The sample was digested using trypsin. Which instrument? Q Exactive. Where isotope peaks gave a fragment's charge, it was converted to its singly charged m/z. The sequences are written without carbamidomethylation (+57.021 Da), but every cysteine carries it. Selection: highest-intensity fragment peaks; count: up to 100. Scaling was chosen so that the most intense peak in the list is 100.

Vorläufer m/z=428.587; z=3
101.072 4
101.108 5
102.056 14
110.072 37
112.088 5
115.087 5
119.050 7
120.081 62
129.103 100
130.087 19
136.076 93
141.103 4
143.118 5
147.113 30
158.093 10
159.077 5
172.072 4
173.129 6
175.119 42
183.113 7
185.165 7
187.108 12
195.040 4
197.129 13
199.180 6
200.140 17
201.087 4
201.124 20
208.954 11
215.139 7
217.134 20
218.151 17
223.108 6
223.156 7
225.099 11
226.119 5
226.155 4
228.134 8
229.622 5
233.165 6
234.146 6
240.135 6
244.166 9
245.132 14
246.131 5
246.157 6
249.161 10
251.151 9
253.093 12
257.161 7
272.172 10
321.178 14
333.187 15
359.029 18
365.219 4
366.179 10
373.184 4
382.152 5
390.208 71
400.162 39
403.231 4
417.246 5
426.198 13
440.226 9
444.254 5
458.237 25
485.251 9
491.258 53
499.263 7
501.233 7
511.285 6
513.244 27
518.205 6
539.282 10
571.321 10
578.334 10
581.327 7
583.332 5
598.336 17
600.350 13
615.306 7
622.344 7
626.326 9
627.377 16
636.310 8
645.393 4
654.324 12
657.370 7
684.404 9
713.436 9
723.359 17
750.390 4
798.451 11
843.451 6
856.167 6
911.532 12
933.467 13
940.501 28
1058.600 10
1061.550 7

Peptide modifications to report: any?
Modifications to report: none.

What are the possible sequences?
KPFLNLLHSSK (confidence 0.99)

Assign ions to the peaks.
y1 147.113
y2 234.146
y3 321.178
y4 458.237
y4++ 229.622
y5 571.321
y6 684.404
y7 798.451
y8 911.532
y9 1058.600
y10++ 578.334
b2 226.155
b5 600.350
b6 713.436
y1-H2O 129.103
y1-NH3 130.087
y4-H2O 440.226
a1 101.108
Imm-H 110.072
Imm-F 120.081

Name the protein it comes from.
Serine/threonine-protein phosphatase 4 regulatory subunit 4 (Tb11.02.2560, Q385S3), residues 449 to 459.

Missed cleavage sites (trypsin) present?
No missed cleavages.